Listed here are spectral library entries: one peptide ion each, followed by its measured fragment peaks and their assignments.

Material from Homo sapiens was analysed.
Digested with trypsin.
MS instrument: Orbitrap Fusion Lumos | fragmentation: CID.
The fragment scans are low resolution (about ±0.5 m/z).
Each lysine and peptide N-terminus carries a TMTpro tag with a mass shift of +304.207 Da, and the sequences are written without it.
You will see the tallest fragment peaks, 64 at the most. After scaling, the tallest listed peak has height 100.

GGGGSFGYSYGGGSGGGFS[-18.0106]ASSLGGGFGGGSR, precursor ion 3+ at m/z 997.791
pic 433.07 / 14 [y5]
pic 577.07 / 8
pic 580.13 / 6 [y6]
pic 620.07 / 8
pic 620.27 / 6 [b5]
pic 637.20 / 6 [y7]
pic 694.20 / 14 [y8]
pic 748.67 / 6 [y18(2+)]
pic 751.20 / 28 [y9]
pic 752.27 / 11 [y9+i]
pic 767.27 / 12 [b6]
pic 768.13 / 7 [b6+i]
pic 768.27 / 8
pic 824.20 / 9 [b7]
pic 825.27 / 8
pic 827.07 / 10
pic 827.20 / 9
pic 833.60 / 14
pic 833.73 / 14 [b17(2+)]
pic 834.13 / 11
pic 877.80 / 6
pic 878.27 / 7 [y22(2+)]
pic 898.20 / 14
pic 898.53 / 15 [b18-H2O(2+)]
pic 898.67 / 19
pic 907.27 / 23
pic 907.40 / 18
pic 907.80 / 38 [b18(2+)]
pic 908.27 / 8
pic 951.33 / 8 [y11]
pic 977.20 / 6 [b20(2+)]
pic 986.20 / 6
pic 987.27 / 17 [b8]
pic 988.27 / 7 [b8+i]
pic 1038.20 / 12
pic 1038.33 / 13 [y12]
pic 1039.33 / 7 [y12+i]
pic 1074.33 / 14 [b9]
pic 1075.20 / 6 [b9+i]
pic 1103.33 / 6
pic 1109.33 / 8 [y13]
pic 1112.20 / 12
pic 1112.87 / 7 [y26(2+)]
pic 1149.87 / 11 [b24(2+)]
pic 1160.27 / 6
pic 1178.33 / 100 [y14]
pic 1179.33 / 69 [y14+i]
pic 1180.33 / 11
pic 1237.40 / 27 [b10]
pic 1238.40 / 16 [b10+i]
pic 1280.27 / 9
pic 1280.47 / 12 [b27(2+)]
pic 1280.87 / 6
pic 1294.40 / 12 [b11]
pic 1295.40 / 7 [b11+i]
pic 1351.40 / 7 [b12]
pic 1352.47 / 7 [b12+i]
pic 1408.40 / 6
pic 1408.53 / 6 [b13]
pic 1409.40 / 8 [b31(2+)]
pic 1495.60 / 6 [b14]
pic 1496.47 / 9 [y18]
pic 1813.60 / 10 [b18]
pic 1814.60 / 17
Certainty: 85%